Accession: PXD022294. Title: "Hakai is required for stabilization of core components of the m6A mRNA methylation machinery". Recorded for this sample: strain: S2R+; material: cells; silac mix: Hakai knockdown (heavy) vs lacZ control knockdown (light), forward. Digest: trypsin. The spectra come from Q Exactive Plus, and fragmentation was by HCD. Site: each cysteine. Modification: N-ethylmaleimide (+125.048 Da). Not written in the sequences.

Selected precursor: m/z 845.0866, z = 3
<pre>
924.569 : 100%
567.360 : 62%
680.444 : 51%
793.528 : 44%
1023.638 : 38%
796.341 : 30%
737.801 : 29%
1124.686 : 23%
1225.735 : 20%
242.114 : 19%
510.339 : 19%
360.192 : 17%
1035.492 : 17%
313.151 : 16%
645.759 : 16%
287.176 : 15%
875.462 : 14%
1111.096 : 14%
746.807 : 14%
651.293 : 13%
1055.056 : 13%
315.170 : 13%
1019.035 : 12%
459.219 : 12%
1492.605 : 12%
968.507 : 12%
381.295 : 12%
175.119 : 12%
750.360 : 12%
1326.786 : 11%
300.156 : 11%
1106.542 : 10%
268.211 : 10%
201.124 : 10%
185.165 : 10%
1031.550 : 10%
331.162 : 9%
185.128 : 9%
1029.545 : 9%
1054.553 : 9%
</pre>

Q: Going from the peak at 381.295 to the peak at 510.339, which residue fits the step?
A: Spacing 129.044 -> glutamate (E), residue mass 129.043.

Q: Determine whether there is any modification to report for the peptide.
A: Yes (a heavy SILAC label on K25).

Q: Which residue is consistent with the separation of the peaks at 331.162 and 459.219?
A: The interval measures 128.057 and matches glutamine (Q), residue mass 128.059.

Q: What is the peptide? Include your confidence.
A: ASTAQDDSTGDGTTTTVMLIGELLK(+8)
Probability correct: 99%
Alternative assignments: -

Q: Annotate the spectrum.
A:
* 201.124 = int. TV
* 242.114 = b3-H2O+
* 268.211 = y2+
* 300.156 = int. IGE
* 313.151 = b4-H2O+
* 331.162 = b4+
* 381.295 = y3+
* 459.219 = b5+
* 510.339 = y4+
* 567.360 = y5+
* 680.444 = y6+
* 793.528 = y7+
* 924.569 = y8+
* 1023.638 = y9+
* 1124.686 = y10+
* 1225.735 = y11+
* 1326.786 = y12+
* 1492.605 = b16-H2O+

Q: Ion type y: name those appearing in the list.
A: y2, y3, y4, y5, y6, y7, y8, y9, y10, y11 and y12.